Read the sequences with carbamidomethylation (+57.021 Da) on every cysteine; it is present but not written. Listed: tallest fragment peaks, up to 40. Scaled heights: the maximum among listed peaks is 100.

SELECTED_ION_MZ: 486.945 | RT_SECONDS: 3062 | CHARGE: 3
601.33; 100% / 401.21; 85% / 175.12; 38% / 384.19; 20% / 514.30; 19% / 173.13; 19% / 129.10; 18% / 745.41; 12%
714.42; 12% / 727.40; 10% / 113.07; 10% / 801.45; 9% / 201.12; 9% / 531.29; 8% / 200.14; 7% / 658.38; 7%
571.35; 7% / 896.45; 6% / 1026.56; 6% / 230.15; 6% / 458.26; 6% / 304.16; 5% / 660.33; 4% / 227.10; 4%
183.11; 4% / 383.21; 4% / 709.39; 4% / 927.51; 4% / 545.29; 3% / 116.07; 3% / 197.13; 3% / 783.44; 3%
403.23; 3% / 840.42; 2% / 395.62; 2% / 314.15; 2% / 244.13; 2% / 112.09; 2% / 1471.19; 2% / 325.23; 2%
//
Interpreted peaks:
| m/z | ion |
|---|---|
| 175.12 | y1 |
| 304.16 | y2 |
| 401.21 | y3 |
| 514.30 | y4 |
| 601.33 | y5 |
| 714.42 | y6 |
| 801.45 | y7 |
| 230.15 | b2 |
| 458.26 | b4 |
| 571.35 | b5 |
| 658.38 | b6 |
| 745.41 | b7 |
| 383.21 | y3-H2O |
| 384.19 | y3-NH3 |
| 783.44 | y7-H2O |
| 325.23 | b3-H2O |
| 727.40 | b7-H2O |
| 927.51 | b9-H2O |
| 173.13 | int(LS-CO) |
| 183.11 | int(LS-H2O) |
| 201.12 | int(LS) |
| 227.10 | int(PE) |
| 112.09 | R-NH3 immonium |
Call: TKIDLSSLSLPER
Probability: 98%
Formula: C63H111N17O22
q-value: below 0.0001
Protein match: Large ribosomal subunit protein eL6 (A0A5K4FBP0)
Precursor neutral mass: 1457.813 Da
Residues the ladder does not order: T1-K2, I3-D4

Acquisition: Organism of origin: Schistosoma mansoni. The sample: material: esophageal fragment; time: adult, 45 days after mouse infection. Enzymatic digestion was performed using trypsin.